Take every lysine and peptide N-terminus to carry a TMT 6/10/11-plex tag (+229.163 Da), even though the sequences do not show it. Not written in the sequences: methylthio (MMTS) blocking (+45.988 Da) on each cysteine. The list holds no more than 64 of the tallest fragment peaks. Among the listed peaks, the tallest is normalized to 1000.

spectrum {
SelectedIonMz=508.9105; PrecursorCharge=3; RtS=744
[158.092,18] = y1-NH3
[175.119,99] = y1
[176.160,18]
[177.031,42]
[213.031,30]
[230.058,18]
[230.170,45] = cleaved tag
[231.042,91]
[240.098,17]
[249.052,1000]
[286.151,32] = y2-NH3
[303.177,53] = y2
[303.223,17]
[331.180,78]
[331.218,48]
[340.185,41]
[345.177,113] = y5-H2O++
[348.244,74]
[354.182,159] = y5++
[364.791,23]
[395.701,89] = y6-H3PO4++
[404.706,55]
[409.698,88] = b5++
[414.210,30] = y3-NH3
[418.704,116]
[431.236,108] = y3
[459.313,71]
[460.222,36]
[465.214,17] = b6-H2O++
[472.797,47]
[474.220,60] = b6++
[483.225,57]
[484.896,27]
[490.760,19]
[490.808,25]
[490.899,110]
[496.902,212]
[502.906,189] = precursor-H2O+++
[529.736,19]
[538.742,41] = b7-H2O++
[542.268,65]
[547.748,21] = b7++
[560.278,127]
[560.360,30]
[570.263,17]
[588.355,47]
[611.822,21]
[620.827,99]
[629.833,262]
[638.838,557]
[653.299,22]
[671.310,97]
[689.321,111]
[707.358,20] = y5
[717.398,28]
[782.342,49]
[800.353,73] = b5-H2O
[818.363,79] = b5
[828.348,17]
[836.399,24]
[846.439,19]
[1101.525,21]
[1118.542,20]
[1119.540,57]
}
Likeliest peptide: GHNVT(ph)EFQQR (98%)
Modified residues: phosphorylation on T5; Chemical formula: C59[13C]4H99N19[15N]O22P; Calculated mass: 1523.7085 Da; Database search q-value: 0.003; Taxon: Mus musculus; Peptide ends: one end was not made by the enzyme; Residues the ladder does not order: G1-T5

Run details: Organism of origin: Mus musculus. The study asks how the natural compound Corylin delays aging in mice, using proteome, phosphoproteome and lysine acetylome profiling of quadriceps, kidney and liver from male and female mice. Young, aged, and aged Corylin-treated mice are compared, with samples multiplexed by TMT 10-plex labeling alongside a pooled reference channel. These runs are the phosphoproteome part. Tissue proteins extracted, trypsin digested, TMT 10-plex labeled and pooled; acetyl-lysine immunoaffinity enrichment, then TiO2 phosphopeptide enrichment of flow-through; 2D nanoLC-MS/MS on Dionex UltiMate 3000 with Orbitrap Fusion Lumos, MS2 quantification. Sample conditions: strain: C57BL/6J; material: quadriceps muscle; extract: TiO2 phosphopeptide enrichment (acetyl-lysine flow-through); sex: male; mixed groups: young, aged, aged + Corylin, pooled reference. Cleaved with trypsin. Acquisition instrument: Orbitrap Fusion Lumos.